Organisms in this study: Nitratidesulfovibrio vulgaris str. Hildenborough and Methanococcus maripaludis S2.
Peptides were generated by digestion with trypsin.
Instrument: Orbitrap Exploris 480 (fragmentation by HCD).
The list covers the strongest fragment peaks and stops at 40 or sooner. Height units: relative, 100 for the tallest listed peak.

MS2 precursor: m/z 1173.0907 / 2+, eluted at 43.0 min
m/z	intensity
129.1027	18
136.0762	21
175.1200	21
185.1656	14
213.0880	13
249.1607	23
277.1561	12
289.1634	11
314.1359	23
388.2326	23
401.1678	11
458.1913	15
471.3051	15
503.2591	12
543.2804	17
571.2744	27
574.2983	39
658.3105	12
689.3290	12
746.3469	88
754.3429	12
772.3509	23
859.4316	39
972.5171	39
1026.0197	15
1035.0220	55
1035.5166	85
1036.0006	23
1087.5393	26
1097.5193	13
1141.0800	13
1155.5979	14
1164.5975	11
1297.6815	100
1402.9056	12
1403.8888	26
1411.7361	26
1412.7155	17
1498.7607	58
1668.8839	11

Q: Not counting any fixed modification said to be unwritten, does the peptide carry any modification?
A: None to report.

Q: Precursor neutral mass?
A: Taking the proton mass 1.00728 off the m/z and then multiplying by 2 gives 2344.167 Da.

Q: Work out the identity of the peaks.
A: y1 +R = 175.1200, y2 +N = 289.1634, y3 +V = 388.2326, y4 +D = 503.2591, y5 +A = 574.2983, y6 +D = 689.3290, y7 +G = 746.3469, y8 +I = 859.4316, y9 +L = 972.5171, y10 +D = 1087.5393, y12 +PL = 1297.6815, y13 +N = 1411.7361, y14 +S = 1498.7607, y20++ = 1035.0220, b2 +YL = 277.1561, y20-H2O++ = 1026.0197, a2 = 249.1607, int. PD = 213.0880, int. PDT = 314.1359, int. PDTS = 401.1678, int. PDTSG = 458.1913, int. PDTSGI = 571.2744, Imm-Y = 136.0762, y20++ isotope = 1035.5166

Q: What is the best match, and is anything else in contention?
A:
#1 YLPDTSGISNPLDLIGDADVNR (confidence 0.99)

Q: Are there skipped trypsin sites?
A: None were missed.